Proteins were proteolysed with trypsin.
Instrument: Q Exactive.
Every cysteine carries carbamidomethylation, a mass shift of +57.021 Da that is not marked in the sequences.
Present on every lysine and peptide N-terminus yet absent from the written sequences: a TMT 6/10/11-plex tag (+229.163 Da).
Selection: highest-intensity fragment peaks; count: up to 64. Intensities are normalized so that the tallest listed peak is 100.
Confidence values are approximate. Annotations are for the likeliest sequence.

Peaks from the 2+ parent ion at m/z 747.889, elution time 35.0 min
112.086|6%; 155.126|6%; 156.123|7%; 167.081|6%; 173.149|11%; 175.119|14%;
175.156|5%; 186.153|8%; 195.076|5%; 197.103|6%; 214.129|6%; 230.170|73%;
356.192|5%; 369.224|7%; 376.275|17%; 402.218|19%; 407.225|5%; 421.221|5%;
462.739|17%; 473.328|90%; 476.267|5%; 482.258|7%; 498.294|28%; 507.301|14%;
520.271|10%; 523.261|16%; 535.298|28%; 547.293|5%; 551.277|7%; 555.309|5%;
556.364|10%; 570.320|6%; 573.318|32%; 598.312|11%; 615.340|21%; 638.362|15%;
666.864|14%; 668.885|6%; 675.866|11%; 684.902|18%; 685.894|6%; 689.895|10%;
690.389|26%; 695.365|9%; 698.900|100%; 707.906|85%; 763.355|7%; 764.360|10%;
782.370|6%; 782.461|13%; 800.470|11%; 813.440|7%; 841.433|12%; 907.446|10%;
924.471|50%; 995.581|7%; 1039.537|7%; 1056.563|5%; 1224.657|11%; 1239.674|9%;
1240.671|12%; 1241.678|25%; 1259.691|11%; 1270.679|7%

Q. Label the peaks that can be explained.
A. 376.275 [y1], 473.328 [y2], 402.218 [b2], 615.340 [b4], 841.433 [b6], 421.221 [b6++], 556.364 [y3-H3PO4], 782.461 [y5-H3PO4], 995.581 [y7-H3PO4], 498.294 [y7-H3PO4++], 598.312 [b4-NH3], 695.365 [b5-NH3], 924.471 [b7-H3PO4], 462.739 [b7-H3PO4++], 813.440 [a6], 698.900 [precursor-H3PO4++], 112.086 [immonium R-NH3], 230.170 [tag ion]

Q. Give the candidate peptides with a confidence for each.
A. GDGRPET[Phospho]PK (near certain)